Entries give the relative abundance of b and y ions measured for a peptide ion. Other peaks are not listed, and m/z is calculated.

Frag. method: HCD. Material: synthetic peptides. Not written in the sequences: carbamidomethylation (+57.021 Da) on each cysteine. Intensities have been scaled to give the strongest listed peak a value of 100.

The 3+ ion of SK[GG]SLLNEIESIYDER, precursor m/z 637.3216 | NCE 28
[175.12]=6 y1+
[291.63]=2 y4++
[304.16]=13 y2+
[330.18]=6 b2+
[348.17]=4 y5++
[379.21]=4 b6++
[391.69]=2 y6++
[417.21]=2 b3+
[419.19]=19 y3+
[443.74]=29 b7++
[456.21]=2 y7++
[500.28]=9 b8++
[512.75]=3 y8++
[530.29]=5 b4+
[564.80]=6 b9++
[582.25]=97 y4+
[608.31]=4 b10++
[643.38]=18 b5+
[695.34]=24 y5+
[757.42]=15 b6+
[782.37]=78 y6+
[886.46]=80 b7+
[911.41]=100 y7+
[999.55]=13 b8+
[1024.49]=11 y8+
[1128.59]=6 b9+
[1153.54]=3 y9+
[1215.62]=8 b10+

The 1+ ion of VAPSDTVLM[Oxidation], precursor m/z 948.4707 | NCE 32
[166.05]=36 y1+
[171.11]=3 b2+
[268.17]=3 b3+
[279.14]=89 y2+
[355.20]=2 b4+
[378.21]=16 y3+
[470.22]=6 b5+
[479.25]=10 y4+
[571.27]=52 b6+
[594.28]=2 y5+
[670.34]=38 b7+
[681.31]=2 y6+
[778.37]=100 y7+
[783.42]=10 b8+
[849.40]=7 y8+

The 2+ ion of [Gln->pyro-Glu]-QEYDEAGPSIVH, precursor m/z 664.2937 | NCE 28
[156.08]=19 y1+
[241.08]=3 b2+
[255.15]=28 y2+
[368.23]=6 y3+
[404.15]=15 b3+
[455.26]=4 y4+
[519.17]=44 b4+
[544.26]=2 y10++
[552.31]=35 y5+
[609.34]=100 y6+
[648.21]=17 b5+
[680.37]=61 y7+
[719.25]=5 b6+
[776.27]=3 b7+
[809.42]=14 y8+
[924.44]=12 y9+

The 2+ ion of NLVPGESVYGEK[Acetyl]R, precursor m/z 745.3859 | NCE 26
[228.13]=28 b2+
[327.20]=36 b3+
[345.22]=2 y2+
[531.29]=3 y4+
[582.29]=64 y10++
[631.82]=12 y11++
[694.35]=5 y5+
[793.42]=2 y6+
[880.45]=4 y7+
[1009.49]=1 y8+
[1066.52]=3 y9+
[1163.57]=100 y10+
[1262.64]=3 y11+

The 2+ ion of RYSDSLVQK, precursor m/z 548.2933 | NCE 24
[147.11]=30 y1+
[275.17]=38 y2+
[361.68]=4 b6++
[374.24]=11 y3+
[411.21]=15 b7++
[475.24]=3 b8++
[522.23]=46 b4+
[574.36]=41 y5+
[609.26]=8 b5+
[722.35]=49 b6+
[821.42]=100 b7+
[939.48]=3 y8+
[949.47]=54 b8+

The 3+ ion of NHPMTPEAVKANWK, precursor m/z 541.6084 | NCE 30
[147.11]=19 y1+
[252.11]=100 b2+
[291.13]=2 b5++
[323.69]=12 y5++
[339.66]=9 b6++
[373.22]=20 y6++
[404.18]=12 b7++
[408.74]=14 y7++
[439.69]=17 b8++
[480.20]=14 b4+
[521.79]=36 y9++
[572.31]=20 y10++
[581.25]=74 b5+
[646.37]=95 y5+
[686.36]=62 y12++
[745.44]=45 y6+
[807.35]=42 b7+
[816.47]=57 y7+
[878.38]=49 b8+
[945.52]=15 y8+
[977.45]=5 b9+
[1042.57]=32 y9+
[1143.62]=10 y10+

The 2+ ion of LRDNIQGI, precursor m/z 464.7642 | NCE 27
[132.10]=29 y1+
[189.12]=63 y2+
[270.19]=3 b2+
[306.68]=5 b5++
[317.18]=6 y3+
[370.71]=4 b6++
[385.22]=5 b3+
[399.22]=6 b7++
[499.26]=37 b4+
[612.35]=60 b5+
[740.40]=100 b6+
[797.43]=33 b7+
[815.44]=4 y7+

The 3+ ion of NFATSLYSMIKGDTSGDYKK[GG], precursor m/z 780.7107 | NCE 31
[261.16]=30 y1+
[262.12]=55 b2+
[333.16]=38 b3+
[389.25]=10 y2+
[552.31]=24 y3+
[606.80]=11 y10++
[634.32]=4 b6+
[657.33]=6 b12++
[724.36]=9 y5+
[728.86]=7 y12++
[772.37]=32 y13++
[811.39]=7 y6+
[853.91]=47 y14++
[910.45]=21 y15++
[912.44]=14 y7+
[953.96]=52 y16++
[1004.49]=73 y17++
[1040.01]=90 y18++
[1040.49]=100 b19++
[1084.49]=31 y9+
[1212.59]=18 y10+
[1456.71]=9 y12+